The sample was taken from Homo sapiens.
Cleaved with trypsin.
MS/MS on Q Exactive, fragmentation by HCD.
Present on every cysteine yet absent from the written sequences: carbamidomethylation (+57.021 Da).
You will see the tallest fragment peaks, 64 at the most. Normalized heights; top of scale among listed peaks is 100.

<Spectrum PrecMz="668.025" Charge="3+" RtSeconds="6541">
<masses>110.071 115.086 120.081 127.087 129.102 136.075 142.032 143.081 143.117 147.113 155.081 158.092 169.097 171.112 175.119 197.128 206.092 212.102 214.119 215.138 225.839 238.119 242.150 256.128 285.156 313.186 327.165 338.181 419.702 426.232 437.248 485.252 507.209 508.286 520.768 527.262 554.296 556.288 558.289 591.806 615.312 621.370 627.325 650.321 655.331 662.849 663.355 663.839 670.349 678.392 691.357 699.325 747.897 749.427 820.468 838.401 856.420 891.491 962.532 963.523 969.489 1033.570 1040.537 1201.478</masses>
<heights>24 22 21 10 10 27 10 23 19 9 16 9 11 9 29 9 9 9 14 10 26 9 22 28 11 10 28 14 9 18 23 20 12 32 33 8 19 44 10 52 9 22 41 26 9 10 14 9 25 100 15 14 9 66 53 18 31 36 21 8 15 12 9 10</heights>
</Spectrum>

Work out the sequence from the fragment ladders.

Precursor record: m/z 668.025 | charge 3+ | neutral mass 2001.053 Da.

y ions: C-terminus first, starting mass water plus a proton (19.018):
y1 175.119: +156.101 = R
y2 338.181: +163.062 = Y
y3 437.248: +99.067 = V
y4 508.286: +71.038 = A
y5 621.370: +113.084 = L/I
y6 678.392: +57.022 = G
y7 749.427: +71.035 = A
y8 820.468: +71.041 = A
y9 891.491: +71.023 = A
y10 962.532: +71.041 = A
y11 1033.570: +71.038 = A
Between the last y ion and the whole peptide (MH+): 968.49 = unidentified residues

b ladder as read from the N-terminus, with a proton (1.007) as the base:
b2 155.081: +154.074 = a mass that would fit G + P
b3 256.128: +101.047 = T
b4 327.165: +71.037 = A
b5 426.232: +99.067 = V
b? 554.296: +128.064 = a mass that would fit Q, or A + G
b? 655.331: +101.035 = T
b? 856.420: +201.089 = a mass that would fit N + S
b? 969.489: +113.069 = L/I
b? 1040.537: +71.048 = A

Reading, N- to C-terminus: {154.074}TAV{128.064}T{201.089}LAAAAAGLAVYR (unresolved stretches are given as masses). L is written for L/I.

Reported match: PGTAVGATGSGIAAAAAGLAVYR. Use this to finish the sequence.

154.074: PG, 154.074 by calculation
128.064: GA, 128.059 by calculation
201.089: GSG, 201.075 by calculation
Whole peptide: calculated 2001.064 Da, measured 2001.053.

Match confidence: very strong
Interpreted peaks:
AA-CO internal 115.086
a2 127.087
imm. Y 136.075
AA internal 143.081
AV-CO internal 143.117
b2 155.081
y1-NH3 158.092
AV internal 171.112
y1 175.119
AAA internal 214.119
b3-H2O 238.119
GIA internal 242.150
b3 256.128
AAAA internal 285.156
GIAA internal 313.186
b4 327.165
y2 338.181
b5 426.232
y3 437.248
y4 508.286
b7 554.296
y5 621.370
b8 655.331
y6 678.392
y7 749.427
y8 820.468
b11-H2O 838.401
b11 856.420
y9 891.491
y10 962.532
b12 969.489
y11 1033.570
b13 1040.537